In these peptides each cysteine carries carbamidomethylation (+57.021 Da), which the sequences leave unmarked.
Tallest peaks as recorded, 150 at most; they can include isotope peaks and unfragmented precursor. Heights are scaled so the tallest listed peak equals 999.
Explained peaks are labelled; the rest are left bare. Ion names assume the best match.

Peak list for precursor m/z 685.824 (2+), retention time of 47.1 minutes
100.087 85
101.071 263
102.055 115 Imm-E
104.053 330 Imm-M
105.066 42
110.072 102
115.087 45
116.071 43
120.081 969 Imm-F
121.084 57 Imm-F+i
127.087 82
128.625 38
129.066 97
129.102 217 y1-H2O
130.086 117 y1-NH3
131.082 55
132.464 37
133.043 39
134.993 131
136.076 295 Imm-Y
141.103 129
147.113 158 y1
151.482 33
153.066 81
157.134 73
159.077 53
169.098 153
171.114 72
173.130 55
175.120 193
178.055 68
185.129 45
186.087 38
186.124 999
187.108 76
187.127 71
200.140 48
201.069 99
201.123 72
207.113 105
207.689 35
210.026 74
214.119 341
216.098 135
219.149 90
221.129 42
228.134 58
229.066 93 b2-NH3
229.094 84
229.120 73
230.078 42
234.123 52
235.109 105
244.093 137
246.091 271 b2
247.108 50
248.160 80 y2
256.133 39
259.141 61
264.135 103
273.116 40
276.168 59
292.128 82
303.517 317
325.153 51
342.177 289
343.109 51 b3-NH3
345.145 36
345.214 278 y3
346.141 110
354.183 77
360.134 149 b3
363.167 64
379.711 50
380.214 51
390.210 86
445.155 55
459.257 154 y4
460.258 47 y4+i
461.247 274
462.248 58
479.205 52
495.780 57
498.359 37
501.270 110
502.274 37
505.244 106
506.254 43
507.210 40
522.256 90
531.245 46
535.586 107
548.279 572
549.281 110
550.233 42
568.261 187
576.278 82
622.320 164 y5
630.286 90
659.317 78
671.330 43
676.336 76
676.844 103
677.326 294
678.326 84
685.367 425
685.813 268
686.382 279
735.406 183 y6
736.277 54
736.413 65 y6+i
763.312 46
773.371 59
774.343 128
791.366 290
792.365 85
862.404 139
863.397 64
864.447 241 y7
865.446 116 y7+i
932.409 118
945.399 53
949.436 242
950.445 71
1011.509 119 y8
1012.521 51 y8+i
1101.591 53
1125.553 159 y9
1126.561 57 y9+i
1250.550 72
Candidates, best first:
* MNNFELYNPTK - almost certain
Modified residues: none
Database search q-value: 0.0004
Measured neutral mass: 1369.633 Da
Residues whose order the peaks leave open: M1-N2

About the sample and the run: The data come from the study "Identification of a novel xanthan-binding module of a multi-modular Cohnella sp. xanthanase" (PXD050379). The sample was obtained from Cohnella sp. Conditions of this sample: strain: 56 VKM B-36720; genome: JAZDQE000000000; material: culture supernatant (secretome); extract: in-gel tryptic digest. The enzyme used for digestion was trypsin. Setup: Q Exactive HF, HCD.